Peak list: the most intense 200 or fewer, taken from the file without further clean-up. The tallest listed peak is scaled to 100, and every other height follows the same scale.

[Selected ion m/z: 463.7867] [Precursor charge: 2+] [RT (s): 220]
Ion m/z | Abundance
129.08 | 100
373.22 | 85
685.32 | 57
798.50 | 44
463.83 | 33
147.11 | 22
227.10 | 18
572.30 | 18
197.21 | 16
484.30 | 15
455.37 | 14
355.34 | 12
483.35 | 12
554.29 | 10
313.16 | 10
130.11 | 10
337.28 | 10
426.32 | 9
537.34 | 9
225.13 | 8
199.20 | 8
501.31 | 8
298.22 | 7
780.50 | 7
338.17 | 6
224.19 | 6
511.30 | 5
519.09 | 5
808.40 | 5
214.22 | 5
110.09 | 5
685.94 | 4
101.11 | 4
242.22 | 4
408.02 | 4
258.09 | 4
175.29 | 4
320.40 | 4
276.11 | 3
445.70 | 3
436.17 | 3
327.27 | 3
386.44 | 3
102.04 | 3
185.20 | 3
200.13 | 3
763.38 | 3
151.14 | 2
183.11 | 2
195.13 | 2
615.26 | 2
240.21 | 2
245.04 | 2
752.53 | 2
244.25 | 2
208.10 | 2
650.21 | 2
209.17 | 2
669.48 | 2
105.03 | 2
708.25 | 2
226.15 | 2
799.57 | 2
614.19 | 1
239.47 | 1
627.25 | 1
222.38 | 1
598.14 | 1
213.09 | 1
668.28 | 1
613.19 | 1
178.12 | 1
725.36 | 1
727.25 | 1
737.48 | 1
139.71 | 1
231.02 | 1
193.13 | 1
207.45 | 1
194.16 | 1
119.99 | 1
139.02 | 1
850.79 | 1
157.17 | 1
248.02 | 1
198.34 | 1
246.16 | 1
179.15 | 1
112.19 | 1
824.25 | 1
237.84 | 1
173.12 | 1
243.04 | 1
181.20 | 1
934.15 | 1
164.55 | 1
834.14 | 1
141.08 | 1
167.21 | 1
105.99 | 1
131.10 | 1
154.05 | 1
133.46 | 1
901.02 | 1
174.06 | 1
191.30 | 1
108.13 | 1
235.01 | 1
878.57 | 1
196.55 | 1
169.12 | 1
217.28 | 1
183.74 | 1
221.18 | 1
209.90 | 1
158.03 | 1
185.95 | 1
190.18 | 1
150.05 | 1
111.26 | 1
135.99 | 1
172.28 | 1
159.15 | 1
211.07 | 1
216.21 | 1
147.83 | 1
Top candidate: KLLAQPEK
Match probability: 99%
Modified residues: none
Molecular formula: C42H75N11O12
Monoisotopic mass: 925.5597 Da
Mass error: -0.9 ppm
Intensity explained: 64%
Backbone bonds with an ion: 7 of 7
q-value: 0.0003
Precursor neutral mass: 925.559 Da
Stretches of unproven order: none
Fragment assignments:
| m/z | ion |
|---|---|
| 101.11 | a1 |
| 129.08 | y1-H2O |
| 147.11 | y1 |
| 214.22 | a2 |
| 224.19 | b2-H2O |
| 225.13 | b2-NH3 |
| 242.22 | b2 |
| 258.09 | y2-H2O |
| 276.11 | y2 |
| 327.27 | a3 |
| 337.28 | b3-H2O |
| 355.34 | b3 |
| 373.22 | y3 |
| 426.32 | b4 |
| 483.35 | y4-H2O |
| 484.30 | y4-NH3 |
| 501.31 | y4 |
| 537.34 | b5-NH3 |
| 554.29 | b5 or y5-H2O |
| 572.30 | y5 |
| 685.32 | y6 |
| 763.38 | b7-NH3 |
| 798.50 | y7 |
| 799.57 | y7 13C |

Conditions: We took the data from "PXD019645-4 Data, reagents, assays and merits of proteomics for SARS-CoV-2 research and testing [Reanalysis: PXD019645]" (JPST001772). Protein digestion was performed with trypsin. Data were collected on Orbitrap Fusion Lumos. Fragment masses are of low resolution, good to about 0.5 m/z.